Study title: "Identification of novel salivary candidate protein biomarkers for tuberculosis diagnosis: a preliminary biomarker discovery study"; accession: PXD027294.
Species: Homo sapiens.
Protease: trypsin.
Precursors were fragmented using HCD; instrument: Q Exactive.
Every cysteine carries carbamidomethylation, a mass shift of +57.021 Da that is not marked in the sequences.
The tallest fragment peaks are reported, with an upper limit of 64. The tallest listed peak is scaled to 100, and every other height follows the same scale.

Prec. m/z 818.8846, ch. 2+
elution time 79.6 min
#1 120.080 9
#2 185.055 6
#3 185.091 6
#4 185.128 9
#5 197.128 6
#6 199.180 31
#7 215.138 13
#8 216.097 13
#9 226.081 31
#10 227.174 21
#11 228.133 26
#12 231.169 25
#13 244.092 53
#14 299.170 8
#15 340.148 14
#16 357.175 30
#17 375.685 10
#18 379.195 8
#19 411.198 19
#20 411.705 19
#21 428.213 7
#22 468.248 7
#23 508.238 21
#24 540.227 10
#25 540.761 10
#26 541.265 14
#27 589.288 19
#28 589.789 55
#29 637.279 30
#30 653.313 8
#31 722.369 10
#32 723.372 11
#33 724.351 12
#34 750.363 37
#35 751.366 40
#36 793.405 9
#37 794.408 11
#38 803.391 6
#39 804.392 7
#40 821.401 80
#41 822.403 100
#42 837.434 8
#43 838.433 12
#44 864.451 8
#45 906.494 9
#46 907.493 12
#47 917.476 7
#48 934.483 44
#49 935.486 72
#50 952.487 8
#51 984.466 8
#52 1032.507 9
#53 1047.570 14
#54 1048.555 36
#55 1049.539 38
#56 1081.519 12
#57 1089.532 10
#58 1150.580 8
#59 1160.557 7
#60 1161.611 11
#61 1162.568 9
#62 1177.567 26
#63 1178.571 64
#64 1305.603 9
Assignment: PSFSEGTDLFSFFR (speculative, 30%)
Peak assignments:
#1 120.080 9 (imm(F))
#2 185.055 6 (unassigned)
#3 185.091 6 (b2+)
#4 185.128 9 (unassigned)
#5 197.128 6 (unassigned)
#6 199.180 31 (unassigned)
#7 215.138 13 (unassigned)
#8 216.097 13 (unassigned)
#9 226.081 31 (unassigned)
#10 227.174 21 (unassigned)
#11 228.133 26 (unassigned)
#12 231.169 25 (unassigned)
#13 244.092 53 (unassigned)
#14 299.170 8 (unassigned)
#15 340.148 14 (unassigned)
#16 357.175 30 (unassigned)
#17 375.685 10 (unassigned)
#18 379.195 8 (unassigned)
#19 411.198 19 (unassigned)
#20 411.705 19 (unassigned)
#21 428.213 7 (unassigned)
#22 468.248 7 (unassigned)
#23 508.238 21 (unassigned)
#24 540.227 10 (unassigned)
#25 540.761 10 (unassigned)
#26 541.265 14 (unassigned)
#27 589.288 19 (unassigned)
#28 589.789 55 (unassigned)
#29 637.279 30 (unassigned)
#30 653.313 8 (y11++)
#31 722.369 10 (unassigned)
#32 723.372 11 (unassigned)
#33 724.351 12 (unassigned)
#34 750.363 37 (unassigned)
#35 751.366 40 (unassigned)
#36 793.405 9 (unassigned)
#37 794.408 11 (unassigned)
#38 803.391 6 (unassigned)
#39 804.392 7 (unassigned)
#40 821.401 80 (unassigned)
#41 822.403 100 (unassigned)
#42 837.434 8 (unassigned)
#43 838.433 12 (unassigned)
#44 864.451 8 (unassigned)
#45 906.494 9 (unassigned)
#46 907.493 12 (unassigned)
#47 917.476 7 (unassigned)
#48 934.483 44 (unassigned)
#49 935.486 72 (unassigned)
#50 952.487 8 (unassigned)
#51 984.466 8 (unassigned)
#52 1032.507 9 (y8+)
#53 1047.570 14 (unassigned)
#54 1048.555 36 (unassigned)
#55 1049.539 38 (unassigned)
#56 1081.519 12 (unassigned)
#57 1089.532 10 (y9+)
#58 1150.580 8 (unassigned)
#59 1160.557 7 (unassigned)
#60 1161.611 11 (unassigned)
#61 1162.568 9 (unassigned)
#62 1177.567 26 (unassigned)
#63 1178.571 64 (unassigned)
#64 1305.603 9 (y11+)